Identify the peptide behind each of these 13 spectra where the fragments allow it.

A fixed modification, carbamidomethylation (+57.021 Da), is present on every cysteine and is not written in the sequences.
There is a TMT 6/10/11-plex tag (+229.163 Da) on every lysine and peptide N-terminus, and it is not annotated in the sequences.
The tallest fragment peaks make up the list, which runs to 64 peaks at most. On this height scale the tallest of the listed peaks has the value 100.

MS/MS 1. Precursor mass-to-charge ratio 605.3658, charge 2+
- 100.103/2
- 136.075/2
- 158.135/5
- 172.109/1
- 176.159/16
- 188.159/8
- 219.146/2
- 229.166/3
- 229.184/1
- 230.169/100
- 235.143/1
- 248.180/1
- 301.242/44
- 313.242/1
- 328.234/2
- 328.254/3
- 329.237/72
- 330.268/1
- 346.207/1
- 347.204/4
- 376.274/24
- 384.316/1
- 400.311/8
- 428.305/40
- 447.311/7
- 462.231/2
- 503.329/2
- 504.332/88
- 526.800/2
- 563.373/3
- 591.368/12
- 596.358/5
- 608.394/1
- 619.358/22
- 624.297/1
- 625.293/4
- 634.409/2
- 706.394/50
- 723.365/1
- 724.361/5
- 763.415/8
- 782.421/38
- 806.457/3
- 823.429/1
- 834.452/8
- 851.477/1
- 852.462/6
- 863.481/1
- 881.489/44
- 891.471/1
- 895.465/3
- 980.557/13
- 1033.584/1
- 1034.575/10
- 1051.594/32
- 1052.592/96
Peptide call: VVYDGAK
Confidence in the match: 99%
Modifications: only the fixed ones; Protein match: Uncharacterized protein (NEMVEDRAFT_v1g245614, A7SJ78)
Assignments:
376.274  y1 +K
447.311  y2 +A
504.332  y3 +G
619.358  y4 +D
782.421  y5 +Y
881.489  y6 +V
329.237  b1 +V
428.305  b2 +V
591.368  b3 +Y
706.394  b4 +D
763.415  b5 +G
834.452  b6 +A
863.481  y6-H2O
301.242  a1
400.311  a2
563.373  a3
806.457  a6
596.358  precursor-H2O 2+
136.075  imm. Y
230.169  intact tag

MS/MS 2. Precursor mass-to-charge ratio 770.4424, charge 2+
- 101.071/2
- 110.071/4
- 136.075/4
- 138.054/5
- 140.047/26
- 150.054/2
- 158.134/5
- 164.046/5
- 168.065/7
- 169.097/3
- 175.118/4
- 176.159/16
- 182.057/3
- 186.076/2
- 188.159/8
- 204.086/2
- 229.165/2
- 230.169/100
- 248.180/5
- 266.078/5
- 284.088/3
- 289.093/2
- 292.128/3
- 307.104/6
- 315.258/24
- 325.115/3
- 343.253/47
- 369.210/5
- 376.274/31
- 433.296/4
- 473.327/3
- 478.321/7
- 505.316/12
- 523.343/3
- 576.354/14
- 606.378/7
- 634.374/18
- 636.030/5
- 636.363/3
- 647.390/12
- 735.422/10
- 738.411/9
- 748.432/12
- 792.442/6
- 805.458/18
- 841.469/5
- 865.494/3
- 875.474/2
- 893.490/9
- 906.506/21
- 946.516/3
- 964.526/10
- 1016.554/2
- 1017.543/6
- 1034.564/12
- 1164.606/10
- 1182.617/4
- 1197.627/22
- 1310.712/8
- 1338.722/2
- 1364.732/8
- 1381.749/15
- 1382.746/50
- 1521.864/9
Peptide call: LYQTGTAAEK
Confidence in the match: 99%
Modifications: only the fixed ones; Protein match: Uncharacterized protein (NEMVEDRAFT_v1g203643, A7RXK8)
Assignments:
376.274  y1 +K
505.316  y2 +E
576.354  y3 +A
647.390  y4 +A
748.432  y5 +T
805.458  y6 +G
906.506  y7 +T
1034.564  y8 +Q
1197.627  y9 +Y
343.253  b1 +L
634.374  b3 +YQ
735.422  b4 +T
792.442  b5 +G
893.490  b6 +T
964.526  b7 +A
1164.606  b9 +AE
1016.554  y8-H2O
875.474  b6-H2O
946.516  b7-H2O
1017.543  b8-H2O
315.258  a1
478.321  a2
606.378  a3
865.494  a6
292.128  int(YQ)
101.071  imm. Q
136.075  imm. Y
230.169  intact tag

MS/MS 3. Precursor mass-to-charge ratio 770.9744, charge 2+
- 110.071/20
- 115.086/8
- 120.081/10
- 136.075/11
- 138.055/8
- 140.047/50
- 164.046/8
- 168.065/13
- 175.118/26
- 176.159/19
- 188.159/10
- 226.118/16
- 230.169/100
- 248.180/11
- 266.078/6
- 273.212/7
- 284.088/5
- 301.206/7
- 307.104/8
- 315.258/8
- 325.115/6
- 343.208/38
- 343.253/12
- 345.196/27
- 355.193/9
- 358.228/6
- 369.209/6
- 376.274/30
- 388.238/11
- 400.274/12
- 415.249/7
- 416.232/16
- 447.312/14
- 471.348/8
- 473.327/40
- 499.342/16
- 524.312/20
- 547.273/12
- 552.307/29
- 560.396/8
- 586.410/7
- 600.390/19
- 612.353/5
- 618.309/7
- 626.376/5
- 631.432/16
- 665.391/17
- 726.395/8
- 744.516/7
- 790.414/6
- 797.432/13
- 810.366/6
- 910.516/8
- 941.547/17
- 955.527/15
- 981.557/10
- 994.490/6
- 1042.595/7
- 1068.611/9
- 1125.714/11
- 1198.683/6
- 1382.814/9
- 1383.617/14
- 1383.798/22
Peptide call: DAPVNAIALAK
Confidence in the match: 99%
Modifications: only the fixed ones; Protein match: Uncharacterized protein (NEMVEDRAFT_v1g211841, A7SGA9)
Assignments:
376.274  y1 +K
447.312  y2 +A
560.396  y3 +L
631.432  y4 +A
744.516  y5 +I
1125.714  y9
345.196  b1 +D
416.232  b2 +A
612.353  b4 +PV
726.395  b5 +N
797.432  b6 +A
910.516  b7 +I
981.557  b8 +A
388.238  a2
230.169  intact tag

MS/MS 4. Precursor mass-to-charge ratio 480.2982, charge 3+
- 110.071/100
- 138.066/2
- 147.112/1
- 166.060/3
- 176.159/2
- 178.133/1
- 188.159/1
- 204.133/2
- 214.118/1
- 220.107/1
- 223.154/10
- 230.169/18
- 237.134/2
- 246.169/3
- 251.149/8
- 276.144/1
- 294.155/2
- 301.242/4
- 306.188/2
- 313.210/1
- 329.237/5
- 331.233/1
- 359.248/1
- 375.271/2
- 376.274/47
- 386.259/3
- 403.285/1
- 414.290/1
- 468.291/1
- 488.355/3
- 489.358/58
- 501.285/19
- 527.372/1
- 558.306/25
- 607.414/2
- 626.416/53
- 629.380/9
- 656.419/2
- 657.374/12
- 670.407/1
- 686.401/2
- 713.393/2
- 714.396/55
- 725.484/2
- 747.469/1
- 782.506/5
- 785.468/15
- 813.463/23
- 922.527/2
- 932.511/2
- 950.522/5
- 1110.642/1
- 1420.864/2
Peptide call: VGDGVGVHLK
Confidence in the match: 99%
Modifications: only the fixed ones
Assignments:
376.274  y1 +K
489.358  y2 +L
626.416  y3 +H
725.484  y4 +V
782.506  y5 +G
1110.642  y9
329.237  b1 +V
386.259  b2 +G
501.285  b3 +D
558.306  b4 +G
657.374  b5 +V
714.396  b6 +G
813.463  b7 +V
950.522  b8 +H
359.248  y1-NH3
932.511  b8-H2O
301.242  a1
629.380  a5
686.401  a6
785.468  a7
922.527  a8
214.118  int(GVG)
223.154  int(HL-CO)
237.134  int(VH)
251.149  int(HL)
294.155  int(GVH)
110.071  imm. H
230.169  intact tag

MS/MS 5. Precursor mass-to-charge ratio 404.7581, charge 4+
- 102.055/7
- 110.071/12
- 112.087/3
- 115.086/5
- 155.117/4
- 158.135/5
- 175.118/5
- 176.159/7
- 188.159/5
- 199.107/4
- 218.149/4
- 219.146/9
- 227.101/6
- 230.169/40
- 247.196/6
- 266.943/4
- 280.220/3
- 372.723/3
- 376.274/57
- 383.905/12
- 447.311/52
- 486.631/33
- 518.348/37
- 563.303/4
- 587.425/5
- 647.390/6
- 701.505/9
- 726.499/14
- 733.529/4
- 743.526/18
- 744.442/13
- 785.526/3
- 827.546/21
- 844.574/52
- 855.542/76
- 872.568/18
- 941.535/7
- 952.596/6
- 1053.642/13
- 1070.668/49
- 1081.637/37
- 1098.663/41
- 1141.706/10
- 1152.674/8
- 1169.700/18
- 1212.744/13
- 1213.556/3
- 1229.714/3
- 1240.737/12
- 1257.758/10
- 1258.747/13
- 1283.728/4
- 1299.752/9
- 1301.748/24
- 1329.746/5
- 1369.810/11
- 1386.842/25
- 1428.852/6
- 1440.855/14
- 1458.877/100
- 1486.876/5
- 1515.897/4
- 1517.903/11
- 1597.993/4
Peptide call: DLGKPEAAK
Confidence in the match: 30%
Assignments:
376.274  y1 +K
447.311  y2 +A
518.348  y3 +A
647.390  y4 +E
744.442  y5 +P
372.723  y5 2+
872.568  b4
1098.663  b6 +PE
1169.700  b7 +A
1240.737  b8 +A
1141.706  y7-NH3
855.542  b4-NH3
952.596  b5-NH3
1081.637  b6-NH3
1152.674  b7-NH3
102.055  imm. E
230.169  intact tag

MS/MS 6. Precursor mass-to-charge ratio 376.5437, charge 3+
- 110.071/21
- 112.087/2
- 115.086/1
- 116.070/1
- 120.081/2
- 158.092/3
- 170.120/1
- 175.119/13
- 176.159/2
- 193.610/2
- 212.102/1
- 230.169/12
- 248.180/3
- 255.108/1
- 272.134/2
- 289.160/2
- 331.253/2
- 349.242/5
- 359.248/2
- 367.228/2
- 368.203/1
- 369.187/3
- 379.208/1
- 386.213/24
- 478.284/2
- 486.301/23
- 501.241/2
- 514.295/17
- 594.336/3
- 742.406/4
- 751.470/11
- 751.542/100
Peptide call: FHLDPNR
Confidence in the match: 90%
Modifications: only the fixed ones; Protein match: THO complex subunit 2 (NEMVEDRAFT_v1g80056, A7RFE1)
Assignments:
175.119  y1 +R
289.160  y2 +N
386.213  y3 +P
193.610  y3 2+
501.241  y4 +D
514.295  b2 +FH
742.406  b4 +LD
158.092  y1-NH3
272.134  y2-NH3
368.203  y3-H2O
369.187  y3-NH3
349.242  a1
486.301  a2
212.102  int(PN)
110.071  imm. H
112.087  imm. R-NH3
120.081  imm. F
230.169  intact tag

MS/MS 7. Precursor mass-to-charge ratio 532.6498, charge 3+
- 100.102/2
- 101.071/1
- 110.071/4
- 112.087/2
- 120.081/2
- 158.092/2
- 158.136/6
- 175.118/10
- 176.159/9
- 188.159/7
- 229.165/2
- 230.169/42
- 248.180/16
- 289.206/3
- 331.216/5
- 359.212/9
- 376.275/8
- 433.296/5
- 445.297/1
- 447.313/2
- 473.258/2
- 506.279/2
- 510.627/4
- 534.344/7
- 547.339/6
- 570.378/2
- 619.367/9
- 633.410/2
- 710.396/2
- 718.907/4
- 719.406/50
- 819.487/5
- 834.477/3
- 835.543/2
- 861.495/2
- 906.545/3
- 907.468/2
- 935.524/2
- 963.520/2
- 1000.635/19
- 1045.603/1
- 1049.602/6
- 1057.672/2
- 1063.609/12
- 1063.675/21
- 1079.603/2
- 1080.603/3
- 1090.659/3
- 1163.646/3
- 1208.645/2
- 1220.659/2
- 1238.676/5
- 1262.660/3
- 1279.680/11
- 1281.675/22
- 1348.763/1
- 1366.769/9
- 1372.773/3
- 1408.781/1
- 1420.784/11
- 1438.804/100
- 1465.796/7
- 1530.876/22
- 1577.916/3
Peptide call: EFKGENGK
Confidence in the match: 70%
Assignments:
376.275  y1 +K
433.296  y2 +G
547.339  y3 +N
1090.659  y6 +KGE
619.367  y7 2+ +F
359.212  b1 +E
506.279  b2 +F
1049.602  b5 +KGE
1163.646  b6 +N
1220.659  b7 +G
331.216  a1
835.543  a3
120.081  imm. F
230.169  intact tag

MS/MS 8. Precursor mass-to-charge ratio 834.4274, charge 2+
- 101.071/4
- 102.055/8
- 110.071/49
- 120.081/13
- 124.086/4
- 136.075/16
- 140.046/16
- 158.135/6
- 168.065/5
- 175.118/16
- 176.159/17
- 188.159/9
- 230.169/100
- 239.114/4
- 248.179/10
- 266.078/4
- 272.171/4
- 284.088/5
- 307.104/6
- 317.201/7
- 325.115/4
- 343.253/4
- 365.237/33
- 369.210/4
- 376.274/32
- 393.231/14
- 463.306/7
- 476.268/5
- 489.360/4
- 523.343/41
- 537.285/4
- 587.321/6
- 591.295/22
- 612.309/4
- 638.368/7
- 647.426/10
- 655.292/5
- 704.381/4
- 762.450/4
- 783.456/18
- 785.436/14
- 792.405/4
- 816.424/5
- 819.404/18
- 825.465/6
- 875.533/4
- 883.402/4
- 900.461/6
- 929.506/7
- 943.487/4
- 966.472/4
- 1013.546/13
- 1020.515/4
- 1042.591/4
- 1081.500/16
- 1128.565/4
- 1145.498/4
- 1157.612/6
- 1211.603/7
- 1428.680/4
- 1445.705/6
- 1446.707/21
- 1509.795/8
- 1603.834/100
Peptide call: YM(+15.99)DIDFDFK
Confidence in the match: 95%
Modifications: oxidation on M2; Protein match: Uncharacterized protein (NEMVEDRAFT_v1g91061, A7RRW9)
Assignments:
376.274  y1 +K
523.343  y2 +F
638.368  y3 +D
785.436  y4 +F
900.461  y5 +D
1013.546  y6 +I
1128.565  y7 +D
393.231  b1 +Y
655.292  b3 +M(+15.99)D
883.402  b5 +ID
1145.498  b7 +FD
1211.603  y8-CH4SO
476.268  b2-CH4SO
591.295  b3-CH4SO
704.381  b4-CH4SO
819.404  b5-CH4SO
966.472  b6-CH4SO
1081.500  b7-CH4SO
365.237  a1
120.081  imm. F
136.075  imm. Y
230.169  intact tag

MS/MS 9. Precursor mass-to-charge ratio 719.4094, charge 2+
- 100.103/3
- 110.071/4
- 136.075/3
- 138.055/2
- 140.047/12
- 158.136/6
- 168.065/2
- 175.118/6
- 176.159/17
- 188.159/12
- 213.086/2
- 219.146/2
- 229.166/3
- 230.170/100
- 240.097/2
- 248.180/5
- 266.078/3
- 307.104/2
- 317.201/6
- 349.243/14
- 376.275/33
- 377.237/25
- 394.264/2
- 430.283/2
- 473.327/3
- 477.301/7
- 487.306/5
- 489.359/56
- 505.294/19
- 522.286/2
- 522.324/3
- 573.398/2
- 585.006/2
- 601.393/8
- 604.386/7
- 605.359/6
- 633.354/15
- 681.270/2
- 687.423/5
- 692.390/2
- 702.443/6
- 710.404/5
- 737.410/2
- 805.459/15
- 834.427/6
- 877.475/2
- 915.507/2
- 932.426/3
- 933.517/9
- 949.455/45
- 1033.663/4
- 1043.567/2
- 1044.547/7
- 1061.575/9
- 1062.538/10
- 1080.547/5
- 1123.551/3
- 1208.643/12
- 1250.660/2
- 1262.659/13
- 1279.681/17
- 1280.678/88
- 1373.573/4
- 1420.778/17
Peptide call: FQQSNDLK
Confidence in the match: 90%
Modifications: only the fixed ones; Protein match: uS12 prolyl 3-hydroxylase (NEMVEDRAFT_v1g162587, A7RTS5)
Assignments:
376.275  y1 +K
489.359  y2 +L
604.386  y3 +D
805.459  y5 +SN
933.517  y6 +Q
1061.575  y7 +Q
377.237  b1 +F
505.294  b2 +Q
633.354  b3 +Q
834.427  b5 +SN
949.455  b6 +D
1062.538  b7 +L
915.507  y6-H2O
1043.567  y7-H2O
522.286  y7-H2O 2+
932.426  b6-NH3
349.243  a1
477.301  a2
605.359  a3
710.404  precursor-H2O 2+
230.170  intact tag

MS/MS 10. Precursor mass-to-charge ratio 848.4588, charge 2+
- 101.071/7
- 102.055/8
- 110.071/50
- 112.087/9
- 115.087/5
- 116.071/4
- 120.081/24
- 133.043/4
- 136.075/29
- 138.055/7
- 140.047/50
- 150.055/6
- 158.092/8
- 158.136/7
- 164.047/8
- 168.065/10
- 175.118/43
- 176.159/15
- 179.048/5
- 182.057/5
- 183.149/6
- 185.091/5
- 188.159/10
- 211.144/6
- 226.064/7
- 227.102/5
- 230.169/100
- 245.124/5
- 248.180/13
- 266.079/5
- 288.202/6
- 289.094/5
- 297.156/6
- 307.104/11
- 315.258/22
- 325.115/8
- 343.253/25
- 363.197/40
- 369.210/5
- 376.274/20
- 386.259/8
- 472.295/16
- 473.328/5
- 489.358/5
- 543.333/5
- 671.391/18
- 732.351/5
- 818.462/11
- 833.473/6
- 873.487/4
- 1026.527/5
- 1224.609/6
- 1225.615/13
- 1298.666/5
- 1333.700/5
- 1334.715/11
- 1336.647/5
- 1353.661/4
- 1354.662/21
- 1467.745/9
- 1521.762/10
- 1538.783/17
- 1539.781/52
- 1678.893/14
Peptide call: IEAQFLSSLDTSR
Confidence in the match: 90%
Modifications: only the fixed ones; Protein match: Poly [ADP-ribose] polymerase (NEMVEDRAFT_v1g234959, A7S5J9)
Assignments:
175.118  y1 +R
363.197  y3 +TS
1224.609  y11
1353.661  y12 +E
343.253  b1 +I
472.295  b2 +E
543.333  b3 +A
671.391  b4 +Q
818.462  b5 +F
158.092  y1-NH3
245.124  y2-NH3
315.258  a1
101.071  imm. Q
102.055  imm. E
112.087  imm. R-NH3
120.081  imm. F
230.169  intact tag

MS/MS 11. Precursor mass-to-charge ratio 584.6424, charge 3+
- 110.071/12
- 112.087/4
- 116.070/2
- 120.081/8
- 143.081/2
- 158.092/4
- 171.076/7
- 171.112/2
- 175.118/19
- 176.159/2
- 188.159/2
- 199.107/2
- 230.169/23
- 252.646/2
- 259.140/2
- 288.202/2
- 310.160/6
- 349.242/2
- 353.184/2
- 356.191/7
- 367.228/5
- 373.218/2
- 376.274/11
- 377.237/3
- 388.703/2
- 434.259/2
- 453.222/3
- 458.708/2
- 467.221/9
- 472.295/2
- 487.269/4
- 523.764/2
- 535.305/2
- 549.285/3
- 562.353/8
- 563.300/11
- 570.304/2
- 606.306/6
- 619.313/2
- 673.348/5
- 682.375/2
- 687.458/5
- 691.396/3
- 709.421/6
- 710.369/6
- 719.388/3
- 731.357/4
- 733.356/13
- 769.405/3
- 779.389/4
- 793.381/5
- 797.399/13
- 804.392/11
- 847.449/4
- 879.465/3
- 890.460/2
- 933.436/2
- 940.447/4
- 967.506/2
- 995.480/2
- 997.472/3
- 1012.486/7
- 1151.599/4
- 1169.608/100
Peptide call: none found

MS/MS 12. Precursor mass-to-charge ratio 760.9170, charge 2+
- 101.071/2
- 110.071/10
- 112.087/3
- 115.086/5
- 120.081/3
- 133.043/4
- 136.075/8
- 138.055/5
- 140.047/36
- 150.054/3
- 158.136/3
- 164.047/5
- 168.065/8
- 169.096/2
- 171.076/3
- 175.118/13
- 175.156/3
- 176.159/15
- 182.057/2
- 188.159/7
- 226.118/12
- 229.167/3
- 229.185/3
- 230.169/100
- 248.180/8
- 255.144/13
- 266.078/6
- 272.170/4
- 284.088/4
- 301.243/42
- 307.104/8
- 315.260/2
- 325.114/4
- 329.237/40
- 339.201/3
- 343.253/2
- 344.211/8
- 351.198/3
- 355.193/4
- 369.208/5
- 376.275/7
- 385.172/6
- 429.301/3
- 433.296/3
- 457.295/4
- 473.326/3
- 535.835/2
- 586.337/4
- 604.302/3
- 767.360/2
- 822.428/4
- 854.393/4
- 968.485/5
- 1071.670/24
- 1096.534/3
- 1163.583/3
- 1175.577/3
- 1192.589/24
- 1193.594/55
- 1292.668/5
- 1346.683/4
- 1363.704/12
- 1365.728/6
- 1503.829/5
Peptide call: VPQISYGSTSPR
Confidence in the match: 85%
Modifications: only the fixed ones; Protein match: Receptor ligand binding region domain-containing protein (NEMVEDRAFT_v1g28047, A7RYR7)
Assignments:
175.118  y1 +R
272.170  y2 +P
604.302  y6
767.360  y7 +Y
854.393  y8 +S
1192.589  y11 +PQI
329.237  b1 +V
255.144  y2-NH3
301.243  a1
339.201  int(PQI)
101.071  imm. Q
112.087  imm. R-NH3
136.075  imm. Y
230.169  intact tag

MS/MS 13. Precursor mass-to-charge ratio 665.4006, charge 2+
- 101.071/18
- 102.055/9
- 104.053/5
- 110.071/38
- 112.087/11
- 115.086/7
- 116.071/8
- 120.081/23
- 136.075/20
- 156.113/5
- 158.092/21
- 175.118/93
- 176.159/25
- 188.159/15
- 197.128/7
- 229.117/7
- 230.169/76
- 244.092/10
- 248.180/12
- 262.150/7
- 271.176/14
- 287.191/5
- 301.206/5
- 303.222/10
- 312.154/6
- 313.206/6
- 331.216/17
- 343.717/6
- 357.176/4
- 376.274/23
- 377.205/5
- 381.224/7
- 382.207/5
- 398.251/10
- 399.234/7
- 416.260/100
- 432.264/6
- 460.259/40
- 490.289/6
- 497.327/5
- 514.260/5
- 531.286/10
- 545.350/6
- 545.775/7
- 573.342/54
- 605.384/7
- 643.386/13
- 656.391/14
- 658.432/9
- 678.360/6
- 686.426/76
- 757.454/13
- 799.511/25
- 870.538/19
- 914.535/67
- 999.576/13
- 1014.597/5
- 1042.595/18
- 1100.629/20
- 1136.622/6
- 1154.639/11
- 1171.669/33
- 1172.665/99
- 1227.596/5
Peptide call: TELLIDQLR
Confidence in the match: 99%
Modifications: only the fixed ones; Protein match: Dynactin subunit 1 (NEMVEDRAFT_v1g81224, A7RGS4)
Assignments:
175.118  y1 +R
416.260  y3 +QL
531.286  y4 +D
757.454  y6 +LI
870.538  y7 +L
999.576  y8 +E
331.216  b1 +T
460.259  b2 +E
573.342  b3 +L
686.426  b4 +L
799.511  b5 +I
914.535  b6 +D
1042.595  b7 +Q
158.092  y1-NH3
271.176  y2-NH3
398.251  y3-H2O
399.234  y3-NH3
514.260  y4-NH3
303.222  a1
432.264  a2
545.350  a3
658.432  a4
1014.597  a7
656.391  precursor-H2O 2+
229.117  int(ID)
244.092  int(DQ)
357.176  int(IDQ)
101.071  imm. Q
102.055  imm. E
112.087  imm. R-NH3
230.169  intact tag

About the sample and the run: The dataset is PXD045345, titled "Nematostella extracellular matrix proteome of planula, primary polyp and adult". Organism of origin: Nematostella vectensis. The peptides come from proteins digested with trypsin. MS used: Q Exactive.